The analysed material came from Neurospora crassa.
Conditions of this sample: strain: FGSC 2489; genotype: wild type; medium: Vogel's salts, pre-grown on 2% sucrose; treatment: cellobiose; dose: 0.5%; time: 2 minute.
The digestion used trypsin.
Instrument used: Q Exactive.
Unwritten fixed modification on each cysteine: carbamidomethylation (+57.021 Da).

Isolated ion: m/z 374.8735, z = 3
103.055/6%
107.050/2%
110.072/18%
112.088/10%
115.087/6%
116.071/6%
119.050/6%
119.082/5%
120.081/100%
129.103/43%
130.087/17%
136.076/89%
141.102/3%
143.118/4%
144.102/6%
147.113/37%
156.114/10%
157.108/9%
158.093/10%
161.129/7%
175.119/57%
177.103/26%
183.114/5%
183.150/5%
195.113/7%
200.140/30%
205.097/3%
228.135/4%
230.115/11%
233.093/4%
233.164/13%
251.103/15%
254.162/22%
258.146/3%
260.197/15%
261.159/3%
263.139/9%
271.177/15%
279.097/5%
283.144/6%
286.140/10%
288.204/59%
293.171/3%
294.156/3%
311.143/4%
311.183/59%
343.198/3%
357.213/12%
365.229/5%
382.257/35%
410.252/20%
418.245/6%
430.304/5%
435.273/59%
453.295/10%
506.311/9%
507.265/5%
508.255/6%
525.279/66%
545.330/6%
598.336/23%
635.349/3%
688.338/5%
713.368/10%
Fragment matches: 175.119 = y1, 288.204 = y2, 435.273 = y3, 598.336 = y4, 713.368 = y5, 254.162 = b2, 311.183 = b3, 410.252 = b4, 525.279 = b5, 688.338 = b6, 157.108 = y1-H2O, 158.093 = y1-NH3, 271.177 = y2-NH3, 418.245 = y3-NH3, 293.171 = b3-H2O, 294.156 = b3-NH3, 507.265 = b5-H2O, 508.255 = b5-NH3, 382.257 = a4, 233.164 = int FL-CO, 251.103 = int DY-CO, 261.159 = int FL, 279.097 = int DY, 112.088 = immonium R-NH3, 120.081 = immonium F, 136.076 = immonium Y
First choice: RPGVDYFLR
Conf.: near certain, 99%
Other possibilities: n/a
Calculated monoisotopic mass: 1121.5982 Da | Backbone bonds with an ion: 7 of 8 | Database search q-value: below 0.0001 | Protein: Mitochondrial import inner membrane translocase subunit tim50 (tim50, Q874C1) | Protein's organism: Neurospora crassa | Neutral mass: 1121.599 Da